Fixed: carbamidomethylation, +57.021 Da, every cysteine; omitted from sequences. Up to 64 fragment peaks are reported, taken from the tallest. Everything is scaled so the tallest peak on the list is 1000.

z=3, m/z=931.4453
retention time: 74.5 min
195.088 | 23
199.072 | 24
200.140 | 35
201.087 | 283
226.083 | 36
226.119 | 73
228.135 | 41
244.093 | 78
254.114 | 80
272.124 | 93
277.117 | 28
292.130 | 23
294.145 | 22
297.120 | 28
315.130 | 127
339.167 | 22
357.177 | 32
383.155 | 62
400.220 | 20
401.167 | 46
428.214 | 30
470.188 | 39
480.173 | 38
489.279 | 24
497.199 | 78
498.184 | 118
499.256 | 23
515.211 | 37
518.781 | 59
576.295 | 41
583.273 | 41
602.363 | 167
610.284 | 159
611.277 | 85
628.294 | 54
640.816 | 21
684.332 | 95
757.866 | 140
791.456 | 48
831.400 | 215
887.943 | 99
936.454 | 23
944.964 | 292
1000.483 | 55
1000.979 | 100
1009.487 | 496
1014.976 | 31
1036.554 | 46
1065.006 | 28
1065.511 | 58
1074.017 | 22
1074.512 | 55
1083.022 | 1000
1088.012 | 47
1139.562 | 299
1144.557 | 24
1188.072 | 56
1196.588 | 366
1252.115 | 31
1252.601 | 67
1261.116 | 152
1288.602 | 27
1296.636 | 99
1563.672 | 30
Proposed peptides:
#1 EAAENLFENLFFSEDRYDLSAVGR, probability 99%
Modified residues: none
Calculated mass: 2791.3089 Da
Error: +1.8 ppm
Intensity explained: 89%
Species: Photorhabdus laumondii
Measured neutral mass: 2791.314 Da
Order not shown by the fragments: E1-A2, R16-D18, S20-R24
Annotated peaks: 489.279 y5+; 602.363 y6+; 1036.554 y9+; 518.781 y9++; 576.295 y10++; 640.816 y11++; 684.332 y12++; 757.866 y13++; 831.400 y14++; 887.943 y15++; 944.964 y16++; 1009.487 y17++; 1083.022 y18++; 1139.562 y19++; 1196.588 y20++; 1261.116 y21++; 1296.636 y22++; 201.087 b2+; 272.124 b3+; 401.167 b4+; 515.211 b5+; 628.294 b6+; 936.454 y16-NH3++; 1000.483 y17-H2O++; 1000.979 y17-NH3++; 1074.017 y18-H2O++; 1074.512 y18-NH3++; 1188.072 y20-NH3++; 1252.601 y21-NH3++; 254.114 b3-H2O+; 383.155 b4-H2O+; 497.199 b5-H2O+; 498.184 b5-NH3+; 610.284 b6-H2O+; 200.140 internal-NL-CO; 226.083 internal-EN-H2O; 228.135 internal-NL; 244.093 internal-EN; 277.117 internal-FE; 297.120 internal-AEN-H2O; 315.130 internal-AEN; 339.167 internal-ENL-H2O; 357.177 internal-ENL; 428.214 internal-AENL; 611.277 b6-H2O+ 13C

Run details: The sample was obtained from Photorhabdus laumondii. The peptides result from digestion with trypsin. Spectrometer: Q Exactive.